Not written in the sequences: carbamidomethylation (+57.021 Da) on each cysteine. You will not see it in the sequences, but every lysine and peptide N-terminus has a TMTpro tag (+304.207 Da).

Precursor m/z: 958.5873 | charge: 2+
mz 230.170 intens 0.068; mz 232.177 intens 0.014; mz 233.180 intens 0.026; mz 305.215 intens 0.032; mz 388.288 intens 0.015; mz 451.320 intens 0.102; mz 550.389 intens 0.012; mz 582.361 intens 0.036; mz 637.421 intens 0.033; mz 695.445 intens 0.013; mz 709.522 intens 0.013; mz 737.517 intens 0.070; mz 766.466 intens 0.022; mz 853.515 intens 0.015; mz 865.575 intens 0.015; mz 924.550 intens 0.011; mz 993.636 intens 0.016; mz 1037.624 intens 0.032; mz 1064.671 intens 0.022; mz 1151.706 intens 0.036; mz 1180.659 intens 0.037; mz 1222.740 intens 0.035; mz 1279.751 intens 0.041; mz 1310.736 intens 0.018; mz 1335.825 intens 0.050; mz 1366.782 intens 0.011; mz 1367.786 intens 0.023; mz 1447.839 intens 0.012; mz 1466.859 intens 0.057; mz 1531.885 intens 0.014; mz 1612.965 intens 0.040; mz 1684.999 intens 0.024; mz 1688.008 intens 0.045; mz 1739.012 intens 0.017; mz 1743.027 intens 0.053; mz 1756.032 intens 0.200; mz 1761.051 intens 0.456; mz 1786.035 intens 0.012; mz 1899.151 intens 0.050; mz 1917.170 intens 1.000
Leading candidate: KGNEIESVK, probability 90%
Mods: only the fixed ones; Chemical formula: C66[13C]21H149N15[15N]6O25; Bonds covered: 6 of 8; From protein: cAMP-dependent protein kinase (PRKACB, A0A9F2KTR9); Protein positions: 9-17; Organism: Python bivittatus; Observed mass: 1915.160 Da; Order not shown by the fragments: G2-E4
Matched peaks:
| m/z | ion |
|---|---|
| 305.215 | cleaved tag |
| 451.320 | y1 |
| 550.389 | y2 |
| 637.421 | y3 |
| 709.522 | a1 |
| 737.517 | b1 |
| 766.466 | y4 |
| 1037.624 | b4 |
| 1279.751 | b6 |
| 1366.782 | b7 |
| 1447.839 | b8-18 |

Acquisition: organism=Python bivittatus. Conditions of this sample: material: heart ventricle tissue; mixed: pooled feeding timepoints (TMT multiplex). Proteins were cut into peptides with trypsin. MS/MS acquired on Q Exactive HF-X. The software merged each recognised isotope cluster into one peak at charge 1.